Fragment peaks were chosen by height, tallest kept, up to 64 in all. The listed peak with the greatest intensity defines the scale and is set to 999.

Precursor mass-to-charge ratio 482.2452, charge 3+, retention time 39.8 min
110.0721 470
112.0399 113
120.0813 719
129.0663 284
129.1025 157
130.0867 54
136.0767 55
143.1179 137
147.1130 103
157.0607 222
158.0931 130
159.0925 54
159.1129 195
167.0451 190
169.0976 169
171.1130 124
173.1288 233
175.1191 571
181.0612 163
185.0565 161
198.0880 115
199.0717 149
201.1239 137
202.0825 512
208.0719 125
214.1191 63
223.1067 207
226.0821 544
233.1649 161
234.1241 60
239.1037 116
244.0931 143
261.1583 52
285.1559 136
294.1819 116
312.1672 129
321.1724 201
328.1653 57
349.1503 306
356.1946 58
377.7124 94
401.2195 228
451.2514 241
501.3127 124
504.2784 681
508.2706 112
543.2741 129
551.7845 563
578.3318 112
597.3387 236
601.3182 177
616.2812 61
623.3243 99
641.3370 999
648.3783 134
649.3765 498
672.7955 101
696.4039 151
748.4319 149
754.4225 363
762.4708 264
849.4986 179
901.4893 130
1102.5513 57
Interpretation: [+42.0106]-NSVSNFLHSLER
Chance of being right: 0.90
Molecular formula: C62H97N19O21; Calculated mass: 1443.7106 Da; Precursor error: +2.2 ppm; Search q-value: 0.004; Protein match: Acetyl-CoA carboxylase 1 (ACACA, Q13085); Residues: 646-657; Protein's organism: Homo sapiens; Order not fixed by the main ion series: S9-E11
Peak identities:
641.3370,y5
120.0813,imm F
504.2784,y4
175.1191,y1
551.7845,y9++
226.0821,b2-H2O
202.0825,int(SN)
110.0721,imm H
754.4225,y6
349.1503,int(SNF)
129.0663,a1
451.2514,y7++
173.1288,int(SL-CO)
157.0607,b1
321.1724,y5++
601.3182,y10++
233.1649,int(FL-CO)
244.0931,b2
201.1239,int(SL)
158.0931,y1-NH3
901.4893,y7
543.2741,y9-NH3++
312.1672,y5-H2O++
508.2706,y8++
623.3243,y5-H2O
377.7124,y6++
261.1583,int(FL)

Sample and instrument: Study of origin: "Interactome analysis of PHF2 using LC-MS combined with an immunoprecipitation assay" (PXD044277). Taxonomy: Homo sapiens. Recorded for this sample: strain: HepG2; material: cells; genotype: overexpression of Flag/SBP-tagged PHF2; extract: streptavidin affinity pull-down; treatment: bait: Flag/SBP-PHF2. Enzyme: trypsin. Spectra were recorded on Q Exactive using HCD fragmentation.